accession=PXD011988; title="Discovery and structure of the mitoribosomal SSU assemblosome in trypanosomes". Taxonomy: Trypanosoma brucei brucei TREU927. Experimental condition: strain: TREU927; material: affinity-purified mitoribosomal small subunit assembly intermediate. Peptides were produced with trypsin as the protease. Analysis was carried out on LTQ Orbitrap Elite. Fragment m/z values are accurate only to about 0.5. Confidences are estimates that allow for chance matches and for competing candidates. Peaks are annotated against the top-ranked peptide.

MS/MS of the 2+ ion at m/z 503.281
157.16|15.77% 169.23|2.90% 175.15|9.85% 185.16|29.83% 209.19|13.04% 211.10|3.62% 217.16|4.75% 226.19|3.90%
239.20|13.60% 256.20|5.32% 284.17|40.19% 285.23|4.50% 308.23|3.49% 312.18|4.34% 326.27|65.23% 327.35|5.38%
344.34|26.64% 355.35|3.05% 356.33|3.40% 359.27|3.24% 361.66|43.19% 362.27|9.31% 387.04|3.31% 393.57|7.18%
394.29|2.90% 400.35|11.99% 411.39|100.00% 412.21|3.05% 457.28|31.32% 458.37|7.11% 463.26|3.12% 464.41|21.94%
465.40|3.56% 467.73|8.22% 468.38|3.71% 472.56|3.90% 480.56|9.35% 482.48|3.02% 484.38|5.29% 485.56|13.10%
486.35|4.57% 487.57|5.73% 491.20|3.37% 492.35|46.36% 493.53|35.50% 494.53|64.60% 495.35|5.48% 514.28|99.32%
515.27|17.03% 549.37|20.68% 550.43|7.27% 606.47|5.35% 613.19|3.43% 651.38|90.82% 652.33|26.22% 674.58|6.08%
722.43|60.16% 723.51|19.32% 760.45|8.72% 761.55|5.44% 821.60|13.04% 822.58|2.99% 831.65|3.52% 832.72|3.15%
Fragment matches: 411.39 [y8^2+], 514.28 [y5], 651.38 [y6], 326.27 [y6^2+], 494.53 [parent-H2O^2+], 722.43 [y7], 492.35 [b5], 361.66 [y7^2+], 284.17 [b3], 457.28 [y4], 185.16 [b2], 652.33 [y6 M+1], 549.37 [b6], 723.51 [y7 M+1], 515.27 [y5 M+1], 157.16 [a2 or y1-H2O], 821.60 [y8], 400.35 [y3], 175.15 [y1], 467.73 [y9^2+], 550.43 [b6 M+1], 458.37 [y4 M+1], 606.47 [b7], 256.20 [a3], 355.35 [b4], 822.58 [y8 M+1]
Peptide call: ALVAHGGPQR [99%]
Elemental formula: C43H72N16O12
Calculated mass: 1004.5516 Da
Cleavages seen: 8 of 9
Species: Trypanosoma brucei
Order not shown by the fragments: P8-Q9